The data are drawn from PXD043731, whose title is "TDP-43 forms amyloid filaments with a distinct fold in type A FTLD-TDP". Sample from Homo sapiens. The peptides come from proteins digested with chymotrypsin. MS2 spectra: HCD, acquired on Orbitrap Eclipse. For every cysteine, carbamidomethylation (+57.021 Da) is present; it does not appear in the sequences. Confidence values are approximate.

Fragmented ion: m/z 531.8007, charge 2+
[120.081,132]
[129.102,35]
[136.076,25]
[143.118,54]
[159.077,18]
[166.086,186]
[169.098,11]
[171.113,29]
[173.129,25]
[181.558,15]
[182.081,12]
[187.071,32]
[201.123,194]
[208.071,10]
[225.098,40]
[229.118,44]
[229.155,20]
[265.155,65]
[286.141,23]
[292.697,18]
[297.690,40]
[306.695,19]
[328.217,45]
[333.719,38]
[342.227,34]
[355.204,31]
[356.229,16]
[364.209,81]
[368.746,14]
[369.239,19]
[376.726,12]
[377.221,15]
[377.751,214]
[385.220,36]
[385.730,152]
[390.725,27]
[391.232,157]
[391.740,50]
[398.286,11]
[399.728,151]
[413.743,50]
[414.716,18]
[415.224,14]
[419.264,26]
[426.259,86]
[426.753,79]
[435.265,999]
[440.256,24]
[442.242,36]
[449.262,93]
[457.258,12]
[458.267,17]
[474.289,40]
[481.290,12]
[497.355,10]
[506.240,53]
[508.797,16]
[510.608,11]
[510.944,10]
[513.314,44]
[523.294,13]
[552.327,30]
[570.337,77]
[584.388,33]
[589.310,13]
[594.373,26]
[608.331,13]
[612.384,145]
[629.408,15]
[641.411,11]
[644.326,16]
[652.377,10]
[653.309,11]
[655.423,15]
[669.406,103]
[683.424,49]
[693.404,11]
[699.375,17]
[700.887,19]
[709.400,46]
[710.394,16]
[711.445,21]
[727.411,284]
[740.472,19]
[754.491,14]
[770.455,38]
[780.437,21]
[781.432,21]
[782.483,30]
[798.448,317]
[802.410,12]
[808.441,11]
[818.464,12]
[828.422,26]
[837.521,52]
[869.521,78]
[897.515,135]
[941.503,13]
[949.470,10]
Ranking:
#1 DIRKVDAVF [almost certain]
PTMs: none; Cleavages seen: 8 of 8; Protein match: Pyridoxal kinase (PDXK, O00764); Position in protein: 222-230
Marked peaks: 166.086 = y1 | 265.155 = y2 | 474.289 = y8^2+ | 229.118 = b2 | 385.220 = b3 | 513.314 = b4 | 612.384 = b5 | 306.695 = b5^2+ | 727.411 = b6 | 364.209 = b6^2+ | 798.448 = b7 | 399.728 = b7^2+ | 897.515 = b8 | 449.262 = b8^2+ | 594.373 = b5-18 | 297.690 = b5-18^2+ | 709.400 = b6-18 | 355.204 = b6-18^2+ | 780.437 = b7-18 | 390.725 = b7-18^2+ | 440.256 = b8-18^2+ | 201.123 = a2 | 584.388 = a5 | 770.455 = a7 | 869.521 = a8 | 286.141 = int VDA | 398.286 = int IRK | 497.355 = int IRKV | 120.081 = imm F